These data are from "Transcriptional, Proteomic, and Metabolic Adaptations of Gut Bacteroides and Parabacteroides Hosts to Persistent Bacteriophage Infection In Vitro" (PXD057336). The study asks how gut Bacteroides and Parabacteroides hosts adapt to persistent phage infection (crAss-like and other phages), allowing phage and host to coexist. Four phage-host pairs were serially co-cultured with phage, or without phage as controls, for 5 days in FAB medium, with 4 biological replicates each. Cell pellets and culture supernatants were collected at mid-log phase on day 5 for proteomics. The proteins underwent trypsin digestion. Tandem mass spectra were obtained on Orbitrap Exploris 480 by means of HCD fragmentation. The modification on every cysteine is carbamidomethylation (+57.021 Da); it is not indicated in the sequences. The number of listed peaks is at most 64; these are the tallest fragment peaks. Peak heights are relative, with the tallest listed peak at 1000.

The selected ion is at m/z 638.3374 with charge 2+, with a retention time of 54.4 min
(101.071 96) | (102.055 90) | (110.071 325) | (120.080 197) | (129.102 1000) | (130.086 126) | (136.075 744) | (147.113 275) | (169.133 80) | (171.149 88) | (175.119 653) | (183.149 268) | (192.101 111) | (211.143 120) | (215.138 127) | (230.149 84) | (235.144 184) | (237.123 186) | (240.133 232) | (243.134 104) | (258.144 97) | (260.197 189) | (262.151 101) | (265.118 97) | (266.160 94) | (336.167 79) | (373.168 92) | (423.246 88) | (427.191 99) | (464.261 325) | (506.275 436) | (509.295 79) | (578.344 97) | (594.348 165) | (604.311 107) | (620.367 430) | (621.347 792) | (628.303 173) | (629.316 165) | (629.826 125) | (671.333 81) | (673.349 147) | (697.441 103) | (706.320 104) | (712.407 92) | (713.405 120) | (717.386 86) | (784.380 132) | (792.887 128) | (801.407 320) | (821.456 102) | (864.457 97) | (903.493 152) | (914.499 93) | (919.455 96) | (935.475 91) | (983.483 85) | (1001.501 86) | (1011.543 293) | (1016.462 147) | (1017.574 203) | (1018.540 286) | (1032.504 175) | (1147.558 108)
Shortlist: {"KEN[+0.9840]GAAVVMDLK": "near certain"}
PTMs: deamidation on N3; Monoisotopic mass: 1274.6540 Da; Error: +4.9 ppm; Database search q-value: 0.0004; Neutral mass: 1274.660 Da; Stretches of unproven order: G4-V7, V8-D10
Annotation:
(101.071 96) n/a | (102.055 90) Imm-E | (110.071 325) n/a | (120.080 197) n/a | (129.102 1000) y1-18 | (130.086 126) y1-17 | (136.075 744) n/a | (147.113 275) y1 | (169.133 80) n/a | (171.149 88) n/a | (175.119 653) n/a | (183.149 268) n/a | (192.101 111) n/a | (211.143 120) n/a | (215.138 127) n/a | (230.149 84) a2 | (235.144 184) n/a | (237.123 186) n/a | (240.133 232) b2-18 | (243.134 104) n/a | (258.144 97) b2 | (260.197 189) y2 | (262.151 101) n/a | (265.118 97) n/a | (266.160 94) n/a | (336.167 79) b7^2+ | (373.168 92) b3 | (423.246 88) n/a | (427.191 99) n/a | (464.261 325) n/a | (506.275 436) n/a | (509.295 79) n/a | (578.344 97) n/a | (594.348 165) n/a | (604.311 107) n/a | (620.367 430) n/a | (621.347 792) n/a | (628.303 173) n/a | (629.316 165) n/a | (629.826 125) parent-17^2+ | (671.333 81) b7 | (673.349 147) n/a | (697.441 103) n/a | (706.320 104) n/a | (712.407 92) n/a | (713.405 120) n/a | (717.386 86) n/a | (784.380 132) n/a | (792.887 128) n/a | (801.407 320) n/a | (821.456 102) n/a | (864.457 97) n/a | (903.493 152) y9 | (914.499 93) n/a | (919.455 96) n/a | (935.475 91) n/a | (983.483 85) n/a | (1001.501 86) y10-17 | (1011.543 293) n/a | (1016.462 147) b10 | (1017.574 203) n/a | (1018.540 286) n/a | (1032.504 175) n/a | (1147.558 108) y11